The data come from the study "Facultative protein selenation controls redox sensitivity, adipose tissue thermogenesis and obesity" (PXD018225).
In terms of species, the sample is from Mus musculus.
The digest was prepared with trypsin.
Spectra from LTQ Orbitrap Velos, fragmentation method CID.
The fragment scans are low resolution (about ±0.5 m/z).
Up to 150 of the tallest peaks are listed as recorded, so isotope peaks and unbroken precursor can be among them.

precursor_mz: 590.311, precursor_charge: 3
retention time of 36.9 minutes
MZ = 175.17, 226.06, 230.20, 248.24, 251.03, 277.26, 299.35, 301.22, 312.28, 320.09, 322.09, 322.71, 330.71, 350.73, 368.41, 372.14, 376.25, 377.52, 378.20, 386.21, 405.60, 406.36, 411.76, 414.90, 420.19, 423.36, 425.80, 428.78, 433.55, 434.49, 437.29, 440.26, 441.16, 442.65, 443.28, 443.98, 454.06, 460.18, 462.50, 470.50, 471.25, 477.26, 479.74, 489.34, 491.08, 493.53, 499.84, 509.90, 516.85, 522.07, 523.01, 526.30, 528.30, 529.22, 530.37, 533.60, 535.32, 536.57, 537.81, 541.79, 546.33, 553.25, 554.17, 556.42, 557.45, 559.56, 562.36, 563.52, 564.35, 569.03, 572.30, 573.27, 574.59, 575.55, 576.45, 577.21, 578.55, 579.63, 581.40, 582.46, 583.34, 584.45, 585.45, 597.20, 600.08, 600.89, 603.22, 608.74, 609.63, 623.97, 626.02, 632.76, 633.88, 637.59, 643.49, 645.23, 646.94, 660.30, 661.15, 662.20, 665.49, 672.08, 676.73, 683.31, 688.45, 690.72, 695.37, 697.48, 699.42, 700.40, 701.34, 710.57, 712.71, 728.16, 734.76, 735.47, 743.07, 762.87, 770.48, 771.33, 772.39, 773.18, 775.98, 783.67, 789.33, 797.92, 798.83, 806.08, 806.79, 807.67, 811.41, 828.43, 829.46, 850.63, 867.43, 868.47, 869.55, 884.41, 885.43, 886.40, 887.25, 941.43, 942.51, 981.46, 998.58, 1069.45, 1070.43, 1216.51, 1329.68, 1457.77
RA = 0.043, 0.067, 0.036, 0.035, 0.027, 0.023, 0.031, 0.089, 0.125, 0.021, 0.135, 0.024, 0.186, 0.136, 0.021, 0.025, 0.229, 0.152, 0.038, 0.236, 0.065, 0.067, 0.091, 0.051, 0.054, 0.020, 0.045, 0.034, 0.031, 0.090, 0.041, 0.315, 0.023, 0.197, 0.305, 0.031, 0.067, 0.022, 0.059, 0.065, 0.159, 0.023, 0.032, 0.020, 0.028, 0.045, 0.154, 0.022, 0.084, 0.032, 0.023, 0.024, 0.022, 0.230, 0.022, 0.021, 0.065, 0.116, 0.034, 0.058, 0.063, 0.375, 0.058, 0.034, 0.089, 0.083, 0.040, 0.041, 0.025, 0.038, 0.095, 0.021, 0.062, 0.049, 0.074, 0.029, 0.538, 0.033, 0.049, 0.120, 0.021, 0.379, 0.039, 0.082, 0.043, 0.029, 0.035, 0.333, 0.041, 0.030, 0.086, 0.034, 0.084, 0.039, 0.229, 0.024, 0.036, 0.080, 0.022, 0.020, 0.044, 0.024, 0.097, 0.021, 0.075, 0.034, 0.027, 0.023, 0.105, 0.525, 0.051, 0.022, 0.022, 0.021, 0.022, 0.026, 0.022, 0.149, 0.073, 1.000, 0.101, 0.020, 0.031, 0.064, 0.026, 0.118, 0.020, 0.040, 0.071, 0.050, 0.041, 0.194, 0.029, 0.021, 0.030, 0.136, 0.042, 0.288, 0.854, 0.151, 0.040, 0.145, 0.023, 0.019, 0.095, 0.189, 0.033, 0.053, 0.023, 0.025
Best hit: (+229.16)-AC(+125.05)NQLGQFLQHR (99%)
Modified residues: a TMT 6/10/11-plex tag on the N-terminus and N-ethylmaleimide on C2 | Intensity explained: 54% | Cleavages seen: 11 of 11 | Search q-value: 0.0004
What each peak is: 175.17 -> y1, 301.22 -> b1, 312.28 -> y2, 322.09 -> b3++, 350.73 -> y5++, 376.25 -> y9+++, 386.21 -> b4++, 440.26 -> y3, 441.16 -> y3 13C, 443.28 -> y7++, 471.25 -> b6++, 499.84 -> y8++, 529.22 -> b2, 530.37 -> b2 13C, 553.25 -> y4, 554.17 -> y4 13C, 584.45 -> precursor-H2O+++, 608.74 -> b8++, 683.31 -> y5-NH3, 700.40 -> y5, 701.34 -> y5 13C, 771.33 -> b4, 772.39 -> b4 13C, 797.92 -> b11++, 828.43 -> y6, 829.46 -> y6 13C, 884.41 -> b5, 885.43 -> y7, 886.40 -> y7 13C, 941.43 -> b6, 942.51 -> b6 13C, 981.46 -> y8-NH3, 998.58 -> y8, 1069.45 -> b7, 1070.43 -> b7 13C, 1216.51 -> b8, 1329.68 -> b9, 1457.77 -> b10